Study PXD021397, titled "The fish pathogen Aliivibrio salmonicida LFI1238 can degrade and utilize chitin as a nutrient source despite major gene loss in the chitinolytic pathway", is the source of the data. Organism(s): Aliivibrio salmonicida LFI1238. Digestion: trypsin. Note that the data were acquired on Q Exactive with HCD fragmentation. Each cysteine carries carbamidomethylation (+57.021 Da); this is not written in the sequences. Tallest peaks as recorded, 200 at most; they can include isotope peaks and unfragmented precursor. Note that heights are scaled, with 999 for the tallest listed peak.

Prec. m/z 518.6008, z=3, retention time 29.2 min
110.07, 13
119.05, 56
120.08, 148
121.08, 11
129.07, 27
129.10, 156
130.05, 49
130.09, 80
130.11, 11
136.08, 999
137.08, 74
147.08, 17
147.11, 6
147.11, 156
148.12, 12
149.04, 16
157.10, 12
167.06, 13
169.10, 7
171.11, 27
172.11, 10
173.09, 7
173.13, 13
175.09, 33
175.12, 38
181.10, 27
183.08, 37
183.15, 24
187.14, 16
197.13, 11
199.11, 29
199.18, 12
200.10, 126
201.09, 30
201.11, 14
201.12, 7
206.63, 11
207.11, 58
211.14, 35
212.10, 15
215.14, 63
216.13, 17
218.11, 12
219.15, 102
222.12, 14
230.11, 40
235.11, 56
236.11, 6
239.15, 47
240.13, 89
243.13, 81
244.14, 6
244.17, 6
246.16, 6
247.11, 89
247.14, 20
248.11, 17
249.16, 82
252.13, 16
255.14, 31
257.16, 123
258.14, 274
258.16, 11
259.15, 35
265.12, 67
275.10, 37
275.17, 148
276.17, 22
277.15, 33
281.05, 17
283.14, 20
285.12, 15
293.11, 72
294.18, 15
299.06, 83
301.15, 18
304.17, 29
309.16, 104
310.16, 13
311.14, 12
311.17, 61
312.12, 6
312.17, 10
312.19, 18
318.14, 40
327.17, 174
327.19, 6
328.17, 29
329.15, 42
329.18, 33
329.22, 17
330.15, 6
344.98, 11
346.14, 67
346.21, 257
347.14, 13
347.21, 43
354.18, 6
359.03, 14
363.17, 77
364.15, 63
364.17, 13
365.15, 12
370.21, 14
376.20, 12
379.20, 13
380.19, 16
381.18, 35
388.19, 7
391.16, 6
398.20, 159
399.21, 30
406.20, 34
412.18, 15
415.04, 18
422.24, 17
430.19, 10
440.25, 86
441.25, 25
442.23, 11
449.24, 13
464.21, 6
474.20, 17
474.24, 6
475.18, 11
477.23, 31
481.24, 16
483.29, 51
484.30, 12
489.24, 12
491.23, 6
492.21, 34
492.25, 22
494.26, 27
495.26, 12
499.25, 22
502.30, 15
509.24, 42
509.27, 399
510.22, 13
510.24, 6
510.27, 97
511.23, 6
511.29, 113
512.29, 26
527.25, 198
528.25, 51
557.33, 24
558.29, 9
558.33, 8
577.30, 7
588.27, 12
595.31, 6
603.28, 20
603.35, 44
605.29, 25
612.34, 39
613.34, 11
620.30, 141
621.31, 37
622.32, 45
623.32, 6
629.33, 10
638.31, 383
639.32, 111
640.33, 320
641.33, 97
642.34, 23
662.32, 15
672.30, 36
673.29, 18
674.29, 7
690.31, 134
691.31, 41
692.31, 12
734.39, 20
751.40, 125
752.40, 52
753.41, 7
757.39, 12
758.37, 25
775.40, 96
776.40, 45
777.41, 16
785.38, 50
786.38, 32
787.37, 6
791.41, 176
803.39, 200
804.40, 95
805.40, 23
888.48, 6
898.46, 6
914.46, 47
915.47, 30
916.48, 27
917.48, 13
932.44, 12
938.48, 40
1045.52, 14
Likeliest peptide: IPTQAEYLEYAQK [0.99]
Theoretical neutral mass: 1552.7773 Da; Precursor error: +2.1 ppm
Peak identities: y1-H2O+ 129.10, y1-NH3+ 130.09, y1-H2O+ isotope 130.11, imm(Y) 136.08, imm(Y) isotope 137.08, y1+ 147.11, y1+ isotope 148.12, PT-CO internal 171.11, QA-CO internal 172.11, AE-CO internal 173.09, PT-H2O internal 181.10, AE-H2O internal 183.08, a2+ 183.15, PT internal 199.11, QA internal 200.10, AE internal 201.09, QA internal isotope 201.11, YA-CO internal 207.11, b2+ 211.14, TQ-H2O internal 212.10, LE-CO internal 215.14, TQ internal 230.11, YA internal 235.11, YA internal isotope 236.11, LE internal 243.13, LE internal isotope 244.14, YL-CO internal 249.16, y4++ 255.14, y2-H2O+ 257.16, y2-NH3+ 258.14, y2-H2O+ isotope 258.16, y2-NH3+ isotope 259.15, EY-CO internal 265.12, EY-H2O internal 275.10, y2+ 275.17, y2+ isotope 276.17, YL internal 277.15, TQA-H2O internal 283.14, EY internal 293.11, b3-H2O+ 294.18, TQA internal 301.15, PTQ-H2O internal 309.16, PTQ-H2O internal isotope 310.16, QAE-H2O internal 311.14, b3+ 312.19, PTQ internal 327.17, PTQ internal isotope 328.17, QAE internal 329.15, y3-NH3+ 329.18, QAE internal isotope 330.15, AEY-H2O internal 346.14, y3+ 346.21, AEY-H2O internal isotope 347.14, y3+ isotope 347.21, YAQ internal 363.17, AEY internal 364.15, YAQ internal isotope 364.17, AEY internal isotope 365.15, y6++ 376.20, EYL-H2O internal 388.19, PTQA internal 398.20, PTQA internal isotope 399.21, EYL internal 406.20, b4-H2O+ 422.24, TQAE internal 430.19, b4+ 440.25, b4+ isotope 441.25, AEYL internal 477.23, a5+ 483.29, a5+ isotope 484.30, QAEY internal 492.21, y4-NH3+ 492.25, b5-NH3+ 494.26, b5-NH3+ isotope 495.26, y4+ 509.27, y4+ isotope 510.27, b5+ 511.29, b5+ isotope 512.29, PTQAE internal 527.25, PTQAE internal isotope 528.25, a6+ 612.34, a6+ isotope 613.34, y5-H2O+ 620.30, y5-H2O+ isotope 621.31, b6-H2O+ 622.32, y5+ 638.31, y5+ isotope 639.32, b6+ 640.33, b6+ isotope 641.33, b6+ 2nd isotope 642.34, PTQAEY internal 690.31, PTQAEY internal isotope 691.31, PTQAEY internal 2nd isotope 692.31, y6+ 751.40, y6+ isotope 752.40, y6+ 2nd isotope 753.41, a7+ 775.40, a7+ isotope 776.40, a7+ 2nd isotope 777.41, b7-H2O+ 785.38, b7-H2O+ isotope 786.38, b7+ 803.39, b7+ isotope 804.40, b7+ 2nd isotope 805.40, b8-H2O+ 898.46, y7+ 914.46, y7+ isotope 915.47, y7+ 2nd isotope 916.48, y7+ 3rd isotope 917.48, b9+ 1045.52